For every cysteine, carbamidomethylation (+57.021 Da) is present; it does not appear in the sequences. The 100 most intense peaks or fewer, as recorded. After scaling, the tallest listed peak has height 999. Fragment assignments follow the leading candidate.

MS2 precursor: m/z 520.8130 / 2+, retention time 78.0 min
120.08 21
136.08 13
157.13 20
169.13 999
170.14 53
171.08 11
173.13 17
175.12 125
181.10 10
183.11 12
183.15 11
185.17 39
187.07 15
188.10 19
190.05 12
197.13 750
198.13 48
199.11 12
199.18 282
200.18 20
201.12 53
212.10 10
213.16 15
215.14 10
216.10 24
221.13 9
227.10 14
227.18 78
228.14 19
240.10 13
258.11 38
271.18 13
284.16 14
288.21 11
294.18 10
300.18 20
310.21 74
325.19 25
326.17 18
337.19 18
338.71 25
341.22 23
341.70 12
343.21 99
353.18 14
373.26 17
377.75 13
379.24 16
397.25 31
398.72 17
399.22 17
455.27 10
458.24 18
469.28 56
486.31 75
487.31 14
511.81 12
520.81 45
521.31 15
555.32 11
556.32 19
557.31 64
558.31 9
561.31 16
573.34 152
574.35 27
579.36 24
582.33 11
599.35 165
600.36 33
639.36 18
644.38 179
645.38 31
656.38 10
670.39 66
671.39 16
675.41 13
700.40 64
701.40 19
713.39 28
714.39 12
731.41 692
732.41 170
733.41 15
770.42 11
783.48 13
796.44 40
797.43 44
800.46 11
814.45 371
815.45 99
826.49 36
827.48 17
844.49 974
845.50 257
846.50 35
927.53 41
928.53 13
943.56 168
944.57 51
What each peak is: 175.12 -> y1 +R, 288.21 -> y2 +I, 486.31 -> y4 +PT, 573.34 -> y5 +S, 644.38 -> y6 +A, 731.41 -> y7 +S, 844.49 -> y8 +I, 943.56 -> y9 +V, 197.13 -> b2 +PV, 310.21 -> b3 +I, 397.25 -> b4 +S, 271.18 -> y2-NH3, 469.28 -> y4-NH3, 556.32 -> y5-NH3, 713.39 -> y7-H2O, 714.39 -> y7-NH3, 826.49 -> y8-H2O, 379.24 -> b4-H2O, 169.13 -> a2, 511.81 -> prec-H2O++, 520.81 -> prec++, 173.13 -> internal IS-CO, 181.10 -> internal PT-H2O, 183.11 -> internal IS-H2O, 185.17 -> internal VI-CO, 199.11 -> internal PT, 201.12 -> internal IS, 213.16 -> internal VI, 215.14 -> internal TI, 170.14 -> a2 13C, 198.13 -> b2 13C, 487.31 -> y4 13C, 521.31 -> prec++ 13C, 574.35 -> y5 13C, 645.38 -> y6 13C, 732.41 -> y7 13C, 733.41 -> y7 13C2, 845.50 -> y8 13C, 846.50 -> y8 13C2, 944.57 -> y9 13C
Top hit: PVISASPTIR
Confidence: 0.99
Error: +8.5 ppm; Intensity explained: 71%; Order taken from the database: P7-T8

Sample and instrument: Sample source (organism): Homo sapiens. Experimental condition: method: Q Exactive, LC-MS/MS. The protease here was trypsin. The method of fragmentation was HCD.